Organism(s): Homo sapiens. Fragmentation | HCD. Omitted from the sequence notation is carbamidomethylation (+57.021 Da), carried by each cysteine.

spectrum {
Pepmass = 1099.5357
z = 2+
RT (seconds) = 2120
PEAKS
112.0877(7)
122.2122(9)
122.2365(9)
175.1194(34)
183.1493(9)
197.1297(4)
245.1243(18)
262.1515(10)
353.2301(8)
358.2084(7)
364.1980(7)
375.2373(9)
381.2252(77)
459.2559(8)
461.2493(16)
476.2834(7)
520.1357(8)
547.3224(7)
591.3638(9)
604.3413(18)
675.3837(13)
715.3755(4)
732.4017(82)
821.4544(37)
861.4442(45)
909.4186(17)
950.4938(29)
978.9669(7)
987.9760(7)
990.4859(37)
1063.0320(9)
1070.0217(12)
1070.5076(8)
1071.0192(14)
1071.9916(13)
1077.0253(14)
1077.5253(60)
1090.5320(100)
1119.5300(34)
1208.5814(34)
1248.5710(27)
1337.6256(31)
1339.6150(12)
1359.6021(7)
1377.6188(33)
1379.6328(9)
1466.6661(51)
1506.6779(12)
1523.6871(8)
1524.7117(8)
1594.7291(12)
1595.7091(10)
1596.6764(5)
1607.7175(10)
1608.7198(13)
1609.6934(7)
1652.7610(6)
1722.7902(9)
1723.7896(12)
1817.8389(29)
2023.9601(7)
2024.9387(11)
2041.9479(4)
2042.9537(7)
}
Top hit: [Gln->pyro-Glu]-QLRPLTEEEEEEGAGATLSR
Reliability: confident, 99%
Modified residues: cyclisation to pyroglutamate on the N-terminus
Molecular formula: C91H148N26O37
Monoisotopic mass: 2197.0499 Da
Precursor mass error: +3.2 ppm
Organism: Homo sapiens
Order not fixed by the main ion series: Q1-R3, P4-L5, T6-E7
Fragment annotation:
imm(R-NH3) 112.0877
y1 175.1194
a2 197.1297
y2-NH3 245.1243
y2 262.1515
a3 353.2301
y3-NH3 358.2084
b3-NH3 364.1980
y3 375.2373
b3 381.2252
y4-NH3 459.2559
b4-NH3 461.2493
y4 476.2834
y5 547.3224
b5 591.3638
y6 604.3413
y7 675.3837
y8-NH3 715.3755
y8 732.4017
b7 821.4544
y9 861.4442
y17++ 909.4186
b8 950.4938
y18-NH3++ 978.9669
y10 990.4859
prec-H2O++ 1090.5320
y11 1119.5300
b10 1208.5814
y12 1248.5710
b11 1337.6256
y13-H2O 1359.6021
y13 1377.6188
b12 1466.6661
b13 1523.6871
b14 1594.7291
y15 1607.7175
y15 isotope 1608.7198
b16 1722.7902
b16 isotope 1723.7896
y17 1817.8389
b19 2023.9601